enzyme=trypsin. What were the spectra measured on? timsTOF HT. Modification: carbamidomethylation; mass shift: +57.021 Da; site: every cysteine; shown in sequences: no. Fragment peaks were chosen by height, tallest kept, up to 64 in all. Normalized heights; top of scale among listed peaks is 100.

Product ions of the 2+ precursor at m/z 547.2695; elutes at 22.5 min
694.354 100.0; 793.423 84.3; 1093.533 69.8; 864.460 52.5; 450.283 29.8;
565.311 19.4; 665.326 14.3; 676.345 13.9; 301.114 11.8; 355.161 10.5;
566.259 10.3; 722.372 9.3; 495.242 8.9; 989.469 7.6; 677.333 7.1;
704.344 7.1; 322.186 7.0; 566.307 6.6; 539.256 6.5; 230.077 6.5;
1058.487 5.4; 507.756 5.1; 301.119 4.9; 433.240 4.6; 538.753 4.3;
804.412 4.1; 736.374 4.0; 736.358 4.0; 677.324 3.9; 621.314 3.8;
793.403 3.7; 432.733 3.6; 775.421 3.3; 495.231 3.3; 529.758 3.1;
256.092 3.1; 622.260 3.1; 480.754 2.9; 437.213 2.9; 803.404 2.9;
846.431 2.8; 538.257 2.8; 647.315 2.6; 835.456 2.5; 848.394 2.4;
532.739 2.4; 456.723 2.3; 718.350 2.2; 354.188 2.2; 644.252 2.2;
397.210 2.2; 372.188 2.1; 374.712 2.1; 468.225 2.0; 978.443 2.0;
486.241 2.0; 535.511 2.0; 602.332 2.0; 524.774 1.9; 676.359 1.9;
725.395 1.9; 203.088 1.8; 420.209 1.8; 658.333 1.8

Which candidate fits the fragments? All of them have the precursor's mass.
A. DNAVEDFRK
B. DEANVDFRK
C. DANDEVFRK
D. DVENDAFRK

Pick A, DNAVEDFRK. Compare the matched b and y ions: 9 for A, 3 for B, 5 for C and 2 for D.

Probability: 0.99
Peak identities: 230.077 = b2 | 301.114 = b3 | 432.733 = y7++ | 450.283 = y3 | 480.754 = y8-H2O++ | 538.753 = parent-NH3++ | 565.311 = y4 | 644.252 = b6 | 676.345 = y5-H2O | 677.324 = y5-NH3 | 694.354 = y5 | 793.423 = y6 | 864.460 = y7 | 1093.533 = parent